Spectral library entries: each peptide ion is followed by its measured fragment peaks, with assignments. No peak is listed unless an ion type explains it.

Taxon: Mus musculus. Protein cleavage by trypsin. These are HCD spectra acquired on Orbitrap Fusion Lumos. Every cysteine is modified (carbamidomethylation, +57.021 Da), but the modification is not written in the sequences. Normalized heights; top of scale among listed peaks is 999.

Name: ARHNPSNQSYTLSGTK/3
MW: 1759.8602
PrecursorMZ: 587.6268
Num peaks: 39
129.102 206 y1-H2O
130.086 70 y1-NH3
136.076 192 Y immonium
147.113 138 y1
228.145 103 b2
240.127 260 b4++
288.654 151 b5++
305.182 145 y3
323.164 220 b6-H2O++
332.169 329 b6++
365.204 235 b3
380.185 207 b7-H2O++
389.191 313 b7++
392.214 338 y4
444.709 103 b8-NH3++
451.254 63 a4
453.221 396 b8++
479.248 999 b4
483.748 79 y9-H2O++
487.729 157 b9-H2O++
488.228 182 b9-NH3++
496.735 132 b9++
505.298 223 y5
581.622 84 prec-H2O+++
581.953 327 prec-NH3+++
606.346 497 y6
633.300 79 y12-NH3++
635.336 62 a6
641.815 104 y12++
645.322 80 b6-H2O
663.329 146 b6
769.410 545 y7
777.372 258 b7
856.440 710 y8
967.472 157 y9-NH3
984.502 220 y9
1081.514 115 y10-NH3
1098.540 330 y10
1185.575 71 y11
Reliability: 99%